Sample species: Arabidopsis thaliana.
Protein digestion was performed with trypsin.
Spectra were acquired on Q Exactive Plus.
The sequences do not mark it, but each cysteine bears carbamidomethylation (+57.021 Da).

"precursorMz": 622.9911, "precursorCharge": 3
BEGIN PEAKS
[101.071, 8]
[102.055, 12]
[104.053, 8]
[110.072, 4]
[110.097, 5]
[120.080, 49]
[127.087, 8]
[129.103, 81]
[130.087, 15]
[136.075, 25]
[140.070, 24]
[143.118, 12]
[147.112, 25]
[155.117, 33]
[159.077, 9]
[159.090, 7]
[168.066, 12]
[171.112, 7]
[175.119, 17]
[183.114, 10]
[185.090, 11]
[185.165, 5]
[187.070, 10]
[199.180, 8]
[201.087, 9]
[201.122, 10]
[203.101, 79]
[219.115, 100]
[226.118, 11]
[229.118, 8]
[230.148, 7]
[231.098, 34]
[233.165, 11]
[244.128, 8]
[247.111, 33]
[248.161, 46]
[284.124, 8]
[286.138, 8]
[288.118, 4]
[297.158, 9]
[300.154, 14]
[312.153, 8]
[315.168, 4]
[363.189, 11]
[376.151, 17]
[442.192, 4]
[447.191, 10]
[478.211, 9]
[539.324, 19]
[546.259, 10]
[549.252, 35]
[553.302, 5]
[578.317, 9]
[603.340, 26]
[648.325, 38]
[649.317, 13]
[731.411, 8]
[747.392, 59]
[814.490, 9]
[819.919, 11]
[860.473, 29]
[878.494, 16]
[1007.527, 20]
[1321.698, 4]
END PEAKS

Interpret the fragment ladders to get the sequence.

The precursor sits at m/z 622.9911 with charge 3+, so the neutral mass is 1865.951 Da.

y ions: C-terminus first, starting mass water plus a proton (19.018):
y1 147.112: +128.094 = K
y2 248.161: +101.049 = T
y3 363.189: +115.028 = D
y4 478.211: +115.022 = D
y5 549.252: +71.041 = A
y6 648.325: +99.073 = V
y7 747.392: +99.067 = V
y8 860.473: +113.081 = L/I
y9 1007.527: +147.054 = F
y? 1321.698: +314.171 = tentatively K + W, order unknown
Step from the last y ion to MH+: 545.26 = a gap that this step does not resolve

We read the b series from the N-terminus, starting from a proton (1.007):
b2 247.111: +246.104 = tentatively M(+15.99) + V, order unknown
b3 376.151: +129.040 = E
b4 447.191: +71.040 = A
b5 546.259: +99.068 = V

What the steps support is [gap 246.104]EAV[gap 314.171]FLVVADDTK; they leave the rest open. I and L are not distinguished.

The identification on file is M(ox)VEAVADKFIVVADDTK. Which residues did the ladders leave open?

246.104 = M(ox)V (calculated 246.104)
314.171 = ADK (calculated 314.159)
The peptide's calculated mass is 1865.944 Da.

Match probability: 0.99
Assignments:
102.055  immonium E
104.053  immonium M
120.080  immonium F
129.103  y1-18
130.087  y1-17
143.118  int. AV-28
147.112  y1
159.077  int. AD-28
171.112  int. AV
183.114  b2-64
187.070  int. AD
201.087  int. EA
201.122  int. VE-28
219.115  a2
229.118  int. VE
230.148  y2-18
231.098  y4-17^2
244.128  int. DK
247.111  b2
248.161  y2
286.138  int. VAD
300.154  int. VEA
312.153  b3-64
315.168  int. ADK
363.189  y3
376.151  b3
447.191  b4
478.211  y4
546.259  b5
549.252  y5
553.302  b6-64
648.325  y6
747.392  y7
860.473  y8
1007.527  y9
1321.698  y12